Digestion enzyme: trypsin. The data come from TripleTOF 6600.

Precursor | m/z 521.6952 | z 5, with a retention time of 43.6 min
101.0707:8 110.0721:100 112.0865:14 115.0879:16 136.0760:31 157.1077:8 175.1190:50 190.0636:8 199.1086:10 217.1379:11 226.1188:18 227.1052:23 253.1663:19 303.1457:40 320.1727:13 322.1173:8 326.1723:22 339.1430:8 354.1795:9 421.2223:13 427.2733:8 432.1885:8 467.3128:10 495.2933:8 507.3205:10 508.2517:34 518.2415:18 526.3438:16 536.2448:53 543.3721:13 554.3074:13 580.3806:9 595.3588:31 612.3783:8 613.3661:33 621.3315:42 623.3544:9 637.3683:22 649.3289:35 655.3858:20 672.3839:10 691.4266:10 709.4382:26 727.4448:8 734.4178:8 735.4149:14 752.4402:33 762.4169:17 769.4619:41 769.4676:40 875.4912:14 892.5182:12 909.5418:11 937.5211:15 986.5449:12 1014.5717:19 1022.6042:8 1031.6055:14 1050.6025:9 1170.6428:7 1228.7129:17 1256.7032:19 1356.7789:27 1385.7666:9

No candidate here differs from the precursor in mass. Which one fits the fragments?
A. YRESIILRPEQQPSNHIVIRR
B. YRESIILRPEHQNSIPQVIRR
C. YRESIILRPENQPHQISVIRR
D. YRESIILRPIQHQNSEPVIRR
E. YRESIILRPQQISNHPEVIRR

E

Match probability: 0.99
Matched peaks:
y1 +R: 175.1190
y4 +VIR: 543.3721
y6 +PE: 769.4676
y9 2+ +SNH: 554.3074
b2 +YR: 320.1727
b4 +ES: 536.2448
b5 +I: 649.3289
b6 +I: 762.4169
b7 +L: 875.4912
b8 +R: 1031.6055
b10 +PQ: 1256.7032
y1-H2O: 157.1077
y3-NH3: 427.2733
y4-NH3: 526.3438
y5-NH3: 655.3858
y6-NH3: 752.4402
b2-NH3: 303.1457
b3-NH3: 432.1885
b4-H2O: 518.2415
b8-NH3: 1014.5717
a3: 421.2223
a4: 508.2517
a5: 621.3315
a6: 734.4178
a10: 1228.7129
internal PQ: 226.1188
internal PEV: 326.1723
internal SNH: 339.1430
internal PQQ: 354.1795
internal PEVIR: 595.3588
imm(Q): 101.0707
imm(H): 110.0721
imm(R-NH3): 112.0865
imm(Y): 136.0760